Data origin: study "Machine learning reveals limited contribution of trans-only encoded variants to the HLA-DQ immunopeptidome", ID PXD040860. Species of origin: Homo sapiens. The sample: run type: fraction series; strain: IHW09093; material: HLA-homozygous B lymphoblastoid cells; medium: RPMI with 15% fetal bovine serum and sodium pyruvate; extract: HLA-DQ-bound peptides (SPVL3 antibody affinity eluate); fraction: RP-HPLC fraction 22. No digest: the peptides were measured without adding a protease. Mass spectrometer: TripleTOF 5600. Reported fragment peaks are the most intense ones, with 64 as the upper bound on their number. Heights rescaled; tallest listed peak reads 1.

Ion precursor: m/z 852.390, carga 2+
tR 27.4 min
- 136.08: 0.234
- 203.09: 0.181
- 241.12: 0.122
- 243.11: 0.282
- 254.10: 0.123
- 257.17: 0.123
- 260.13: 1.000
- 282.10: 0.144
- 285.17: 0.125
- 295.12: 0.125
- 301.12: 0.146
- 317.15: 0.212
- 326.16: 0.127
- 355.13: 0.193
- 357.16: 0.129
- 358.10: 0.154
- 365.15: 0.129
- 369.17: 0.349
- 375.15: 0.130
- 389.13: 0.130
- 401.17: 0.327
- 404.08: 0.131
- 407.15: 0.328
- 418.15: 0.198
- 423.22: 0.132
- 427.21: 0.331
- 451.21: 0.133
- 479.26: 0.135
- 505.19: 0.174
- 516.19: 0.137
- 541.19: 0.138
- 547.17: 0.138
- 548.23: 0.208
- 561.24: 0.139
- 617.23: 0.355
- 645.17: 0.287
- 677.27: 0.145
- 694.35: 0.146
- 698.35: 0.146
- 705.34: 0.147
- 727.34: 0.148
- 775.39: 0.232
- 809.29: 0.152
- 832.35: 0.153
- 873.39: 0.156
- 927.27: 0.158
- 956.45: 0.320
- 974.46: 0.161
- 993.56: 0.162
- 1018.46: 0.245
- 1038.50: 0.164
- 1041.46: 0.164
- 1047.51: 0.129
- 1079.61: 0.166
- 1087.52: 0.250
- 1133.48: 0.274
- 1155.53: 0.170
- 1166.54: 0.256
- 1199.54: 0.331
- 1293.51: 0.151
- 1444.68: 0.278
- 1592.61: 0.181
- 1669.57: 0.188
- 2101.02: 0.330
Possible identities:
  TPLDPSTDFLNQDPSG	very likely
Modified residues: none | Chemical formula: C73H110N18O29 | Share of listed intensity explained: 27% | Bond coverage: 5 of 15 | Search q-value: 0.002 | Neutral mass: 1702.765 Da | Order taken from the database: T1-D4, P5-F9, N11-Q12, P14-G16
Fragment assignments:
ion	m/z
y3 +PSG	260.13
y4 +D	375.15
y6 +NQ	617.23
b4	427.21
b9	974.46
b10 +L	1087.52
b13 +NQD	1444.68
b7-H2O	694.35
b9-H2O	956.45
internal DPST	401.17
internal PSTDF	548.23